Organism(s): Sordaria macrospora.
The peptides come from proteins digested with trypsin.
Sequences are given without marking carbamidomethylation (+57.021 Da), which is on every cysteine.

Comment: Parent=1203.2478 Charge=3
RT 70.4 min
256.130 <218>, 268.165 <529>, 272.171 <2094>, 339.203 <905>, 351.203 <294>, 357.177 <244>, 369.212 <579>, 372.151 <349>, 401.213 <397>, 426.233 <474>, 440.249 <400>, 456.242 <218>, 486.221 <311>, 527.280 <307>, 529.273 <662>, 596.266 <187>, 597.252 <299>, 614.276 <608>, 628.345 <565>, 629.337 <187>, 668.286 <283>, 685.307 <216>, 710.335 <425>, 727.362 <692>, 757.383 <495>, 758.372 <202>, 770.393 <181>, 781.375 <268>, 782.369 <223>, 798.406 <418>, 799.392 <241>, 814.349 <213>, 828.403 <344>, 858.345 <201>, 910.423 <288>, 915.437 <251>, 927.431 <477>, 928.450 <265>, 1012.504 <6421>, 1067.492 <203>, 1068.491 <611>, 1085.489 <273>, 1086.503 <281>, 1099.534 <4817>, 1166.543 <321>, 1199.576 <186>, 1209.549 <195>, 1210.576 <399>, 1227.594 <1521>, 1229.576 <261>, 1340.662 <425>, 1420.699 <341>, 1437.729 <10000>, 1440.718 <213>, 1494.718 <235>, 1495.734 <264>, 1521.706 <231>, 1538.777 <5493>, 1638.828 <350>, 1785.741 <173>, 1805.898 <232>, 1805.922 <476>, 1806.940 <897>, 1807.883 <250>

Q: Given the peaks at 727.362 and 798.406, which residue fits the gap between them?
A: Gap: 71.044 | Match: alanine (A) | Residue mass: 71.037

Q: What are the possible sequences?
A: IENEQLAESALDEDGTSPAVTPLQSPSAEVQEPR - very high

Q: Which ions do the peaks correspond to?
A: int(SPA) = 256.13 | int(PAV) = 268.17 | y2 = 272.17 | int(PLQ) = 339.20 | b3 = 357.18 | int(PAVT) = 369.21 | int(NEQ) = 372.15 | y3 = 401.21 | int(PLQS) = 426.23 | int(TPLQ) = 440.25 | b4 = 486.22 | y4 = 529.27 | b5-H2O = 596.27 | b5-NH3 = 597.25 | b5 = 614.28 | y5 = 628.35 | b6-NH3 = 710.34 | b6 = 727.36 | y6 = 757.38 | b7-NH3 = 781.38 | b7 = 798.41 | b8-NH3 = 910.42 | b8 = 927.43 | y9 = 1012.50 | b10-H2O = 1067.49 | b10-NH3 = 1068.49 | y10 = 1099.53 | y11-NH3 = 1210.58 | y11 = 1227.59 | y13-NH3 = 1420.70 | y13 = 1437.73 | y14 = 1538.78 | y17 = 1805.92 | y17 M+1 = 1806.94